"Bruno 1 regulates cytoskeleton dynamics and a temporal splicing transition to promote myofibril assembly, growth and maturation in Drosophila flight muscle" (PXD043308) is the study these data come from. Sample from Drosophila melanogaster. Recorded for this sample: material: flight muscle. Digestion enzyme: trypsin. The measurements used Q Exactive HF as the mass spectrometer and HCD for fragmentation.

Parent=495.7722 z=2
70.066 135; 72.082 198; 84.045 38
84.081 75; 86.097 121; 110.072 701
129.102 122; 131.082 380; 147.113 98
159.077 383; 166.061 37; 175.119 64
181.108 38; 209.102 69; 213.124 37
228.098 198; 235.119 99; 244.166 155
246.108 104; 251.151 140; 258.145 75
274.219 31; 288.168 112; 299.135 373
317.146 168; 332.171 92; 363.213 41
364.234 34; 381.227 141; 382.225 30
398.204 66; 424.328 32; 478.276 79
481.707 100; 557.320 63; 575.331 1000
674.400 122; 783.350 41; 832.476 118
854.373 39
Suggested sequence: SASAVPPHPK (confidence 0.99)
Mods: none
Formula: C44H71N13O13
Calculated monoisotopic mass: 989.5294 Da
Cleavages seen: 8 of 9
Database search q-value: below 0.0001
Protein's organism: Drosophila melanogaster
Precursor neutral mass: 989.530 Da
Order taken from the database: S1-A2
Identified fragments: 575.331 is y5 | 110.072 is Imm-H | 159.077 is b2 | 131.082 is a2 | 299.135 is b4-H2O | 72.082 is Imm-V | 228.098 is b3-H2O | 317.146 is b4 | 244.166 is y2 | 381.227 is y3 | 70.066 is Imm-P | 674.400 is y6 | 129.102 is y1-H2O | 832.476 is y8 | 288.168 is y5^2 | 246.108 is b3 | 235.119 is int PH | 147.113 is y1 | 332.171 is int PPH | 478.276 is y4 | 258.145 is int SAV | 84.081 is Imm-K-NH3 | 398.204 is b5-H2O | 363.213 is y3-H2O